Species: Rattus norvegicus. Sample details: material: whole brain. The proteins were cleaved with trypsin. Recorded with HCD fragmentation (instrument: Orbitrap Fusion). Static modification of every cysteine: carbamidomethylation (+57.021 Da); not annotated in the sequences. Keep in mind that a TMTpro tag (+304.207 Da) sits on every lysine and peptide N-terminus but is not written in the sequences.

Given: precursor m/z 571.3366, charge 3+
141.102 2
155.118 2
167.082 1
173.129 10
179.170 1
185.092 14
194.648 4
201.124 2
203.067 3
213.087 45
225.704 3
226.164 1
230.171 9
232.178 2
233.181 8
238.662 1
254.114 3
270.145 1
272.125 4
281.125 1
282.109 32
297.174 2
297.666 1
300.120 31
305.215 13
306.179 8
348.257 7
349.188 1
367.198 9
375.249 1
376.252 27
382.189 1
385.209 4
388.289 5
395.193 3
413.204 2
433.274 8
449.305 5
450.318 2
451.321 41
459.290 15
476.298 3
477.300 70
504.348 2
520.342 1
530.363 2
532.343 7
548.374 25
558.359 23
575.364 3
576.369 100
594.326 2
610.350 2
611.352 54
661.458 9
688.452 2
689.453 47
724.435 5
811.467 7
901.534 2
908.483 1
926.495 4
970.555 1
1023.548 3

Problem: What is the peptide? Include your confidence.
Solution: ATVIPDSLCK
Estimated probability: 99%

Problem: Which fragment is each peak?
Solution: 173.129 -> TV-CO internal | 185.092 -> PD-CO internal | 201.124 -> TV internal | 203.067 -> DS internal | 213.087 -> PD internal | 226.164 -> y1²⁺ | 282.109 -> PDS-H2O internal | 297.666 -> y2-NH3²⁺ | 300.120 -> PDS internal | 305.215 -> whole tag | 306.179 -> y2²⁺ | 348.257 -> a1 | 376.252 -> b1 | 413.204 -> IPDS internal | 449.305 -> a2 | 451.321 -> y1 | 459.290 -> b2-H2O | 477.300 -> b2 | 548.374 -> a3 | 558.359 -> b3-H2O | 576.369 -> b3 | 594.326 -> y2-NH3 | 611.352 -> y2 | 661.458 -> a4 | 689.453 -> b4 | 724.435 -> y3 | 811.467 -> y4 | 901.534 -> b6 | 908.483 -> y5-H2O | 926.495 -> y5 | 970.555 -> b7-H2O | 1023.548 -> y6

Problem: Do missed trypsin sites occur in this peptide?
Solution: Zero missed sites.

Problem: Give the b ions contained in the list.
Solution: b1, b2, b3, b4 and b6.

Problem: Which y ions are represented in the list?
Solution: y1, y2, y3, y4, y5 and y6.